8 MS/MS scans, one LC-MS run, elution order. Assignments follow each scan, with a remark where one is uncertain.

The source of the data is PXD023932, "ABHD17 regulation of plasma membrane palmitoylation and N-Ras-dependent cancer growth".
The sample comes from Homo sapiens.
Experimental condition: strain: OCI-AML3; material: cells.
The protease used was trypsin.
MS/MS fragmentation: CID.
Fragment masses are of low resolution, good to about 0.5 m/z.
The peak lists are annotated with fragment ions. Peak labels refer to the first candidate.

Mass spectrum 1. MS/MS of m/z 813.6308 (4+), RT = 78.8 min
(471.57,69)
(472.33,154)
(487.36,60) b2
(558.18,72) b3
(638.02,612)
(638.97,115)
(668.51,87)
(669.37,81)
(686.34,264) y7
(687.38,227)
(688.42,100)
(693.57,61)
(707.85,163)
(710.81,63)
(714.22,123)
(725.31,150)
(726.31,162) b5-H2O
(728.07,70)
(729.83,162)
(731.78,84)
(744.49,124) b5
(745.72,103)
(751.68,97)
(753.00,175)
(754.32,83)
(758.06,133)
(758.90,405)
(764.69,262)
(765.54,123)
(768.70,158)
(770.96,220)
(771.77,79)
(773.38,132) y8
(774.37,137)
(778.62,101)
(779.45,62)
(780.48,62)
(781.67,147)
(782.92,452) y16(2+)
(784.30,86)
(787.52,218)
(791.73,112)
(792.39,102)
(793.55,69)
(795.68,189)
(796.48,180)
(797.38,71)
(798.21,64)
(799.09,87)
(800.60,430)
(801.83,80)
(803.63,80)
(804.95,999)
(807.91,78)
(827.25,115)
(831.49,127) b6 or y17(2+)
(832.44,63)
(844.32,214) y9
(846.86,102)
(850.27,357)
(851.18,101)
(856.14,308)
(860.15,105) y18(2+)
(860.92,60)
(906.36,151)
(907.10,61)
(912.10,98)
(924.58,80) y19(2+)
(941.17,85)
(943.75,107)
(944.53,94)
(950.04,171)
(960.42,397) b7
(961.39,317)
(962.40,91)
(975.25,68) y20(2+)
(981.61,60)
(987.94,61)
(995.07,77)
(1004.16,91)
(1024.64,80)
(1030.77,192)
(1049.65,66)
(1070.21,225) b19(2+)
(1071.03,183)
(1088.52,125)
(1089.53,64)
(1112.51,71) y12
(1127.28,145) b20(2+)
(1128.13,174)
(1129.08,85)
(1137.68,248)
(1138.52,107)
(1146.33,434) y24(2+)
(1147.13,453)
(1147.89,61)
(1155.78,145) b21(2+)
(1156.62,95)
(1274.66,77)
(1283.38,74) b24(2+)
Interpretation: (tmt)-EQAEGSEPTSGTEGPEHSVNGPASPALNQGS at M+1
P(correct): 0.98
Not ruled out: none
Matched intensity: 22%
Source protein: Receptor-type tyrosine-protein phosphatase C (PTPRC, P08575)
Order taken from the database: E1-Q2, E4-G5, S6-E7, P8-G11, G14-P15, E16-V19, P25-S31

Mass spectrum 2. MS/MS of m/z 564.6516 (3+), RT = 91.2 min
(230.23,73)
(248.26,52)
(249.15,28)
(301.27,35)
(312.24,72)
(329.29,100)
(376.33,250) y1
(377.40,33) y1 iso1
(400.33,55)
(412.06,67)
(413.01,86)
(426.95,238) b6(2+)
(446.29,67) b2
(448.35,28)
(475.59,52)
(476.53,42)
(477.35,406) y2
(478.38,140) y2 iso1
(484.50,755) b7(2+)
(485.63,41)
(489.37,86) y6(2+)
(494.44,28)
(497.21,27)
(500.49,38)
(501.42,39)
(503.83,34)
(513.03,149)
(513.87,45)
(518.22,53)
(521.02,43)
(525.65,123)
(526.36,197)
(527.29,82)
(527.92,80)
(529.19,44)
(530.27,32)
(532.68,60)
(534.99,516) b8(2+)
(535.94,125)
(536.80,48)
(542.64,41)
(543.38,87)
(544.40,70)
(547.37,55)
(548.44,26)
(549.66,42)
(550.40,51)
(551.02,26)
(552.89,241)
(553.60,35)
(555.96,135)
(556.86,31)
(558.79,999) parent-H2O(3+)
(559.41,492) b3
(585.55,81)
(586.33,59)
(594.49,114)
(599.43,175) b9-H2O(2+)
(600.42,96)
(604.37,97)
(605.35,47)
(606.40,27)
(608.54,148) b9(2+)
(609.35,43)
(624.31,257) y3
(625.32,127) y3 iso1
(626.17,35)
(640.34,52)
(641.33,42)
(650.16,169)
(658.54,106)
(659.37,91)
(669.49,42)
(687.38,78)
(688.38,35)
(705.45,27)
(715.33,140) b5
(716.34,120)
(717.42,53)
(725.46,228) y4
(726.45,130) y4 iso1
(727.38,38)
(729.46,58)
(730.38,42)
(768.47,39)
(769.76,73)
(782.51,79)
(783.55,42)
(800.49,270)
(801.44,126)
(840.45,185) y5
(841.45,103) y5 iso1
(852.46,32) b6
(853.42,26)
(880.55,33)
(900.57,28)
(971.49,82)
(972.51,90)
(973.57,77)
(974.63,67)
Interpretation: (tmt)-ST(fo)LVGHDTFTK(tmt)
P(correct): 0.65
Not ruled out: (tmt)-S(fo)TLVGHDTFTK(tmt), 0.25
Source protein: Streptavidin (P22629)

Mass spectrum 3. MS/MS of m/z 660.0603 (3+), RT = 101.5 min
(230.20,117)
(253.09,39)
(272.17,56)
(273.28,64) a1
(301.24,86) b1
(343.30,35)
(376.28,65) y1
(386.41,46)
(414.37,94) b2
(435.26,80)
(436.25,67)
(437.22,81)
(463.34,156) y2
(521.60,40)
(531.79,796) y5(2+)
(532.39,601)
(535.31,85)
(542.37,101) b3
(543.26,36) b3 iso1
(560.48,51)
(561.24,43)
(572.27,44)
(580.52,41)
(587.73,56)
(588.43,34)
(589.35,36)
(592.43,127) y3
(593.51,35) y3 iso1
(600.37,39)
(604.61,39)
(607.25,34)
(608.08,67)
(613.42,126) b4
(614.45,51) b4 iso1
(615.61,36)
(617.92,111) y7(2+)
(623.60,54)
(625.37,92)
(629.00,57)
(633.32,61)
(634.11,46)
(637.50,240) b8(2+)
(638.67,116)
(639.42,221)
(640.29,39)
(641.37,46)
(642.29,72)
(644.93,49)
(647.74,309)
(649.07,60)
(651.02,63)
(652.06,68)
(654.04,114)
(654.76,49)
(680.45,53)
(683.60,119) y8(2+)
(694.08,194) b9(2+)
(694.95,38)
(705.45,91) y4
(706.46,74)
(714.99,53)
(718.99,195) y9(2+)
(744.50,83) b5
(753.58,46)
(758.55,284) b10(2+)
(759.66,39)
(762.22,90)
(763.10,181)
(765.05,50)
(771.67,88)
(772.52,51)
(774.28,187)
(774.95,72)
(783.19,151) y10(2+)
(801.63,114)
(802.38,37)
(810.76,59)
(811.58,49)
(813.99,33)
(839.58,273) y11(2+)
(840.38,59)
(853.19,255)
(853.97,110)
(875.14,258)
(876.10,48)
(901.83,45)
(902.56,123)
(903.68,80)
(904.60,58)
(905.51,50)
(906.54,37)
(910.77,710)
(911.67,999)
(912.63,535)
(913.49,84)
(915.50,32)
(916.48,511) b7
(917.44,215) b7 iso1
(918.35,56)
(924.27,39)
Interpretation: (tmt)-AIQAMGDK(tmt)IESK(tmt)
P(correct): 0.99
Not ruled out: none
Matched intensity: 34%
Source protein: Propionyl-CoA carboxylase alpha chain, mitochondrial (PCCA, P05165)
Order taken from the database: G6-D7

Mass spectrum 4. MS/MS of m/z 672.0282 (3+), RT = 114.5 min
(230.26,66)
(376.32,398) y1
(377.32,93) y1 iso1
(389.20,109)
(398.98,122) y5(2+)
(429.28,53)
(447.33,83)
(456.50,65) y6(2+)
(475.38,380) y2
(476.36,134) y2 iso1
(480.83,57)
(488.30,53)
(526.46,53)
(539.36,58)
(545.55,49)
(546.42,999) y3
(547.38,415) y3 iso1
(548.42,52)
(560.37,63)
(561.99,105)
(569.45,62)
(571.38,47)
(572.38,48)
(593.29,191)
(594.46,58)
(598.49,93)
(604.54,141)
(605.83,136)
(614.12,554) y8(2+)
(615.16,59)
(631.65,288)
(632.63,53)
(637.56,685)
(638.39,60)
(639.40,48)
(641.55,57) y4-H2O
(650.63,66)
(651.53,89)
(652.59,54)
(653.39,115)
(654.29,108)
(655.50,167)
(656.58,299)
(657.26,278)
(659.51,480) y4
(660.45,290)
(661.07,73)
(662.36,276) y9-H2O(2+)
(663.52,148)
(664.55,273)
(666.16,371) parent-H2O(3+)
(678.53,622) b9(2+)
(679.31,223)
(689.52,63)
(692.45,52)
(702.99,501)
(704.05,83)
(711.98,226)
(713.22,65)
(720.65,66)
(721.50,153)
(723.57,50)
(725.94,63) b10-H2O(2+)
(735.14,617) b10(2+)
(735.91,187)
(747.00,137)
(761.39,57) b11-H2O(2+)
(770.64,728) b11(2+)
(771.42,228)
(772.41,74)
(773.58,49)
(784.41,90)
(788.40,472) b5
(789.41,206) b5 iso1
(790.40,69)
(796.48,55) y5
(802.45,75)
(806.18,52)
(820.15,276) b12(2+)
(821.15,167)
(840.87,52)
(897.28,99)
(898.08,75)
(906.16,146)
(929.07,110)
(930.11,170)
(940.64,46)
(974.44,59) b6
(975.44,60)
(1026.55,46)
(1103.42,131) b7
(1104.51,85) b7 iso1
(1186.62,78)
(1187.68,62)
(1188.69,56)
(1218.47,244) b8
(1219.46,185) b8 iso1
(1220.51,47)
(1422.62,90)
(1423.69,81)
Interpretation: (tmt)-S(fo)LTNDWEDHLAVK(tmt)
P(correct): 0.50
Not ruled out: (tmt)-SLT(fo)NDWEDHLAVK(tmt), 0.40

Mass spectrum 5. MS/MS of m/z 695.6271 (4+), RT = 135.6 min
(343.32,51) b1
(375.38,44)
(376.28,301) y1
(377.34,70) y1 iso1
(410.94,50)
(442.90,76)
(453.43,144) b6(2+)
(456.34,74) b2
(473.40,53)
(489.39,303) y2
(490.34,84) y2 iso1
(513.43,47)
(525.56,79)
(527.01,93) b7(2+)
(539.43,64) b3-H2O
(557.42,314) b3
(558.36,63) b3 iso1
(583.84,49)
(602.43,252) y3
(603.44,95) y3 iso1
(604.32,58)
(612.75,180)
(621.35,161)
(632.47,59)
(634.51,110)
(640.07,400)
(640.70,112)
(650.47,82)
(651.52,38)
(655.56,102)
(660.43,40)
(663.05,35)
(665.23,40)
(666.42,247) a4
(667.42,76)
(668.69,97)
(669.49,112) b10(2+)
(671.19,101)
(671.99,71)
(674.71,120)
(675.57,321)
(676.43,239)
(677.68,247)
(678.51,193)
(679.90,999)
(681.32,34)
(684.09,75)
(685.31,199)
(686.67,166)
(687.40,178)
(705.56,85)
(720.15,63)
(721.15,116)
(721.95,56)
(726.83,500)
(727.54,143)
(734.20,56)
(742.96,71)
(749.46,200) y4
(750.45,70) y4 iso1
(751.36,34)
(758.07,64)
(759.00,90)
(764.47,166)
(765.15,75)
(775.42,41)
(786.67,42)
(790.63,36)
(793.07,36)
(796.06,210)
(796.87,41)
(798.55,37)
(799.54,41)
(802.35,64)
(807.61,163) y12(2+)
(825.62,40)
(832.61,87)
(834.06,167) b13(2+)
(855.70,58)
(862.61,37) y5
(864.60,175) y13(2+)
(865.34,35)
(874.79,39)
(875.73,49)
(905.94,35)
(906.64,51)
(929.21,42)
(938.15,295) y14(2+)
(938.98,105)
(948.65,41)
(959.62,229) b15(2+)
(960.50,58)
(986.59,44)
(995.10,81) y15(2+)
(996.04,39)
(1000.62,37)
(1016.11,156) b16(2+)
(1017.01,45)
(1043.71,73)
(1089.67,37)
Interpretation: (tmt)-IITHPNFNGNTLDNDIM(ox)LIK(tmt) plus a sodium ion in place of a proton (+21.982 Da), site not determined
P(correct): 0.90
Not ruled out: none
Source protein: Trypsin (P00761)

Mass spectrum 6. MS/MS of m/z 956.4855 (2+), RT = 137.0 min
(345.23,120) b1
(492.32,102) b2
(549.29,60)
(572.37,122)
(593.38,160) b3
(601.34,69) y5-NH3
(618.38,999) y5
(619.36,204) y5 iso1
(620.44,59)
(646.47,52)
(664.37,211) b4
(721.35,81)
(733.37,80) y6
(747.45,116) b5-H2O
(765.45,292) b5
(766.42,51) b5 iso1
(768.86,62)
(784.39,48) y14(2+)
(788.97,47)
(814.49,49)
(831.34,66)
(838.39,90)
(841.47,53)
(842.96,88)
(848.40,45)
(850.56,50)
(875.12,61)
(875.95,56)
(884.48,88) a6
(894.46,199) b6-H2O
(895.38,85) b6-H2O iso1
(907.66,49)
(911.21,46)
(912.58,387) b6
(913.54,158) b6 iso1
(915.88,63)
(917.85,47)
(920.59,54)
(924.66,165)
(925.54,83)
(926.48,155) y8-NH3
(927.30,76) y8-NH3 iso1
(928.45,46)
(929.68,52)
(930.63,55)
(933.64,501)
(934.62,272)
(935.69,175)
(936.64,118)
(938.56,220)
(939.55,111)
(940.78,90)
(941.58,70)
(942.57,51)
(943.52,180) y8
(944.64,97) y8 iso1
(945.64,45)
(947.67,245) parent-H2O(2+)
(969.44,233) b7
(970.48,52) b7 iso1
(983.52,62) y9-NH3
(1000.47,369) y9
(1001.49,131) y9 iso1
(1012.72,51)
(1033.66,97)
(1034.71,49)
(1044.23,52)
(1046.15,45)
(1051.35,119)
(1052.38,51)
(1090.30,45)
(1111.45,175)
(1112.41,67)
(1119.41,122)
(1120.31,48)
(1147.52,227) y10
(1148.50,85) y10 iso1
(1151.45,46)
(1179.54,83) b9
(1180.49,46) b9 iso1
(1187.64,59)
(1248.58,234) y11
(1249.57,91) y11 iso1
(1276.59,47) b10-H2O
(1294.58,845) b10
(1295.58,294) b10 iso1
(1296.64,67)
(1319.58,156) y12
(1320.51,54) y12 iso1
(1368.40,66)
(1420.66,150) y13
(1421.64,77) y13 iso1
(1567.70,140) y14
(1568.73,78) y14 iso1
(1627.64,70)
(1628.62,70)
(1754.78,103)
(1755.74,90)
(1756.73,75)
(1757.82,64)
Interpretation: (tmt)-DFTATFGPLDS(fo)LNTR
P(correct): 0.80
Not ruled out: (tmt)-DFTATFGPLDSLNT(fo)R, 0.10
Source protein: Pyruvate carboxylase, mitochondrial (PC, P11498)

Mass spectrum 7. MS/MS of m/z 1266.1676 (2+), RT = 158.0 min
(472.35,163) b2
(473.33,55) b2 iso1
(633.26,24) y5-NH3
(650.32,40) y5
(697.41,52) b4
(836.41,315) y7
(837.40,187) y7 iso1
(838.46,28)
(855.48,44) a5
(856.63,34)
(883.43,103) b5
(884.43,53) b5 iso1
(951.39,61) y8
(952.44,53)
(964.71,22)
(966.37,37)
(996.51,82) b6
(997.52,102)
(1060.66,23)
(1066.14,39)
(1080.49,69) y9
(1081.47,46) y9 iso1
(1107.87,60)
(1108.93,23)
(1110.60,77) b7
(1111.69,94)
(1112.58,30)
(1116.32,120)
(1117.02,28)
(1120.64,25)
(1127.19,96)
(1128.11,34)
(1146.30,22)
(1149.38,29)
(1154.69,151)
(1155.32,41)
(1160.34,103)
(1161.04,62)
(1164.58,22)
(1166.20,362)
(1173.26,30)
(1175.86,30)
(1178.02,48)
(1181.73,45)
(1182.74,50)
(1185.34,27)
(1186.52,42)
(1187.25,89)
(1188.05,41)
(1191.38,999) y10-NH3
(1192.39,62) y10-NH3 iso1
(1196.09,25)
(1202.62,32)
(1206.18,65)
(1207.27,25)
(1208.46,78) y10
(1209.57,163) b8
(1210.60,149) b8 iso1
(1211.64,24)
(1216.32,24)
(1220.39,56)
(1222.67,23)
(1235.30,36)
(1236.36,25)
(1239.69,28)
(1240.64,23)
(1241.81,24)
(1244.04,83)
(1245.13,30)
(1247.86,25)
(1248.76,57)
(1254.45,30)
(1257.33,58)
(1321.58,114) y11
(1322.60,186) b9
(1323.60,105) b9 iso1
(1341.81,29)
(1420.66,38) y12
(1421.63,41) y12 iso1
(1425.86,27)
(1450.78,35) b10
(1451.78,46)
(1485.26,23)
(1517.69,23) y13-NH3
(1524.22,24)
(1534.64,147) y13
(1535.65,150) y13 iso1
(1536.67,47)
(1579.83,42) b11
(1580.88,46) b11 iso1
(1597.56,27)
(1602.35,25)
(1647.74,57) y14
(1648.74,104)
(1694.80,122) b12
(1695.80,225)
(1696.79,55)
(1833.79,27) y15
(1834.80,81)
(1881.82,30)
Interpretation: (tmt)-LEPQWINVLQEDSVTLTC(cam)R at M+1
P(correct): 0.99
Not ruled out: none
Matched intensity: 53%
Order taken from the database: L1-E2, P3-Q4, S13-V14, T15-R19

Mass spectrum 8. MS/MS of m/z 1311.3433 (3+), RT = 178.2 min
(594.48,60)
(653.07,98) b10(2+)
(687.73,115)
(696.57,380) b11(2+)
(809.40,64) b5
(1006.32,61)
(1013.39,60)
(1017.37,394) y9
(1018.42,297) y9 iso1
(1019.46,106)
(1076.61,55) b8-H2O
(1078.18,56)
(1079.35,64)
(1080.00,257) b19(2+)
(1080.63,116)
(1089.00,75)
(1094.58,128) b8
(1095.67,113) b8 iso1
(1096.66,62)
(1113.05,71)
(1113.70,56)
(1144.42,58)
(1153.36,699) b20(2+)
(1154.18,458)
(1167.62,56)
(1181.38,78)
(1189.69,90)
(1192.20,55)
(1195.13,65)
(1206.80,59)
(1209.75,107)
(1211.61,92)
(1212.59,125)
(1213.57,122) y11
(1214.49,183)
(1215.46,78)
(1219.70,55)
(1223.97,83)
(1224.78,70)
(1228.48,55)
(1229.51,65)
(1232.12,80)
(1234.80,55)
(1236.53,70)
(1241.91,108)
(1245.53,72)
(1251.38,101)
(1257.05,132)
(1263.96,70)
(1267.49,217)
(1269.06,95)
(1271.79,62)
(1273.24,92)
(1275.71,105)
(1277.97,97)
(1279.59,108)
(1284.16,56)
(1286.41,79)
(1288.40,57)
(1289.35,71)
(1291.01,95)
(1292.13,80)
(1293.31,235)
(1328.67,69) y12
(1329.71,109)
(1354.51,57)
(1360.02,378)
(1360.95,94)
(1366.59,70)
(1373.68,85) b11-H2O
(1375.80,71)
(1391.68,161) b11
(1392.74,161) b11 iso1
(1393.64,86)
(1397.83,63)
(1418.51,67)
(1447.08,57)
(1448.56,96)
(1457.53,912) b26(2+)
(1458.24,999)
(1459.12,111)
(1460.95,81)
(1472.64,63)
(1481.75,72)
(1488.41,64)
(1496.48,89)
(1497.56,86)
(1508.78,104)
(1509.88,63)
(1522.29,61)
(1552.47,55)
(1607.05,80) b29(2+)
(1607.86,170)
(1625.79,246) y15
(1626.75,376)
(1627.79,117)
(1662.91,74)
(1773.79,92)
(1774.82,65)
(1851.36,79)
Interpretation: (tmt)-HLLSEPSTPLSPPGPGDVFFPSLDPVPDSPNFEVI at M+2
P(correct): 0.80
Not ruled out: (tmt)-HLLSEPSTPLSPPGPGDVFFPSLDPVPDSPN(deam)FEVI at M+1, 0.05
Source protein: V-type immunoglobulin domain-containing suppressor of T-cell activation (VSIR, Q9H7M9)